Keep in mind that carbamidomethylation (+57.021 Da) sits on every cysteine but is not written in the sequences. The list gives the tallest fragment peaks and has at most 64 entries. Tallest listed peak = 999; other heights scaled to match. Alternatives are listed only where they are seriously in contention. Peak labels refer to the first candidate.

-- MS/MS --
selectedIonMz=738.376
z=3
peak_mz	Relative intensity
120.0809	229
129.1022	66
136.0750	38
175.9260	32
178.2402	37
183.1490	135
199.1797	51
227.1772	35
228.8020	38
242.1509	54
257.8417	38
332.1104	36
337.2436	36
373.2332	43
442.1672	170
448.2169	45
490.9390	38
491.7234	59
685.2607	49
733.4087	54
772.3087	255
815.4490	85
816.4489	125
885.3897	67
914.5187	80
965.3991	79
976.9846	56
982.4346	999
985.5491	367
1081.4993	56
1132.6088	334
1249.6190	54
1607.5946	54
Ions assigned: y4 = 442.17; y6 = 685.26; y7 = 772.31; y8 = 885.39; y9 = 982.43; y9++ = 491.72; y10 = 1081.50; b8 = 815.45; b9 = 914.52; b10 = 985.55; b11 = 1132.61; y9-NH3 = 965.40; internal AAV = 242.15; internal IGYN = 448.22; imm(F) = 120.08; imm(Y) = 136.08
Putative peptide: KIGYNPAAVAFVPISGWHGDN, very likely
Calculated monoisotopic mass: 2212.1065 Da
Intensity explained: 76%
Cleavages seen: 9 of 20
Residues whose order the peaks leave open: K1-A8, G16-W17, H18-N21

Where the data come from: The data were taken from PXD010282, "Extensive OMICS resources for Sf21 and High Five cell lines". Organisms in this study: Spodoptera frugiperda and Trichoplusia ni. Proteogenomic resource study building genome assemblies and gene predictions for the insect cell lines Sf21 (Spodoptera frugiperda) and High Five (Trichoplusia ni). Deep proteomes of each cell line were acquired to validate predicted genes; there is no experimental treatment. Experimental condition: strain: High Five; material: cells; extract: tryptic peptides, high pH reversed-phase prefractionated; method: MaxQuant Andromeda peak list, HCD FTMS. Proteins were digested with trypsin. Where isotope peaks gave a fragment's charge, it was converted to its singly charged m/z.